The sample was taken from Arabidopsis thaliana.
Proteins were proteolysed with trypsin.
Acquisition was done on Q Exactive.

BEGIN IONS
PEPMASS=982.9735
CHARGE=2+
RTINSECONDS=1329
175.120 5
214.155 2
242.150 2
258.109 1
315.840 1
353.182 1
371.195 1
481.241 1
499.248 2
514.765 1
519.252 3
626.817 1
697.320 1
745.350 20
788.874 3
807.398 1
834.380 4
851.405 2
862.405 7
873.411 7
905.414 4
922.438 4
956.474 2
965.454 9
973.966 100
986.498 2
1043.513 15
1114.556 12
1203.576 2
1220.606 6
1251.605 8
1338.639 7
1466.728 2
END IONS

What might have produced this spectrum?
QIEQQSHAGLQPETQDR
Certainty: 99%

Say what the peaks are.
y1 175.120
a2 214.155
b2 242.150
int. EQ 258.109
b3-H2O 353.182
b3 371.195
b4-H2O 481.241
b4 499.248
y4 519.252
b6-NH3 697.320
y6 745.350
y14-H2O++ 788.874
b7-NH3 834.380
b7 851.405
y15++ 862.405
y7 873.411
b8-NH3 905.414
b8 922.438
precursor-H2O++ 973.966
y8 986.498
y9 1043.513
y10 1114.556
b11-NH3 1203.576
b11 1220.606
y11 1251.605
y12 1338.639

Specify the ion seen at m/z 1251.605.
Assignment for m/z 1251.605: y11, i.e. the last 11 residues (HAGLQPETQDR), charge 1+.